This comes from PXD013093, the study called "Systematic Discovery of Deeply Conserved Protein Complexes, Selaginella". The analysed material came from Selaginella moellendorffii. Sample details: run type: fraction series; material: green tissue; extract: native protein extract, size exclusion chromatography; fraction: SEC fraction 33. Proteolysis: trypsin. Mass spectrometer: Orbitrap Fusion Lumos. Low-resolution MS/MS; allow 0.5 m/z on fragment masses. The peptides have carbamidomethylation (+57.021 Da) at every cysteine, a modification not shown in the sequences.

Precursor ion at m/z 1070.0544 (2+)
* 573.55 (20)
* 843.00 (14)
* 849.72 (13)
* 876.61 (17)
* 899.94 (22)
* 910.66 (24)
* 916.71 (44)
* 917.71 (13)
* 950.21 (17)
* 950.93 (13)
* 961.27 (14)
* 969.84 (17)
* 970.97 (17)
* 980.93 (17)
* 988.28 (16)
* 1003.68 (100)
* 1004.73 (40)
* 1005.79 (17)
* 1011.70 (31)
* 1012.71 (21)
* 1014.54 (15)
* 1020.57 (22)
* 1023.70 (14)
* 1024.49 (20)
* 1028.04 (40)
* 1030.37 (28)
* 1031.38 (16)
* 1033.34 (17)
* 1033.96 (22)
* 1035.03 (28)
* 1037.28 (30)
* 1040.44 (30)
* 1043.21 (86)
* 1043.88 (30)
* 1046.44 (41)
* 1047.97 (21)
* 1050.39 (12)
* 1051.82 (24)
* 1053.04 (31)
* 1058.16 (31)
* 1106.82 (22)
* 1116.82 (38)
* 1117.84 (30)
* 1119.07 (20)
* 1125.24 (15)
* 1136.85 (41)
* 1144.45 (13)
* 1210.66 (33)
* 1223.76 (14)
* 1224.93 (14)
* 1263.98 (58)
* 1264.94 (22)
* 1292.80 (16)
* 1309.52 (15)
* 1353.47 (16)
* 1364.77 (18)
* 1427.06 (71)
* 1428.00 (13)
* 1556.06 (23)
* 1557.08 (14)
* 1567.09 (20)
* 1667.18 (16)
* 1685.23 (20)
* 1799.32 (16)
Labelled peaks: 573.55 -> y5 | 916.71 -> y8 +DDI | 1003.68 -> y9 +S | 1116.82 -> y10 +L | 1263.98 -> y11 +F | 1427.06 -> y12 +Y | 1556.06 -> y13 +E | 1035.03 -> y18++ | 876.61 -> b8 | 1023.70 -> b9 +F | 1136.85 -> b10 +L | 1223.76 -> b11 +S | 1567.09 -> b14 +DDI | 917.71 -> y8 M+1 | 1004.73 -> y9 M+1 | 1117.84 -> y10 M+1 | 1264.94 -> y11 M+1 | 1428.00 -> y12 M+1 | 1557.08 -> y13 M+1
Possible sequences:
- ATGIIQEYFLSDDIAEVVR | strong, 90%
PTMs: none; Theoretical neutral mass: 2138.0895 Da; Share of listed intensity explained: 38%; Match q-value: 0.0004; Measured neutral mass: 2138.094 Da; Order not fixed by the main ion series: T2-Q6, D12-I14, A15-R19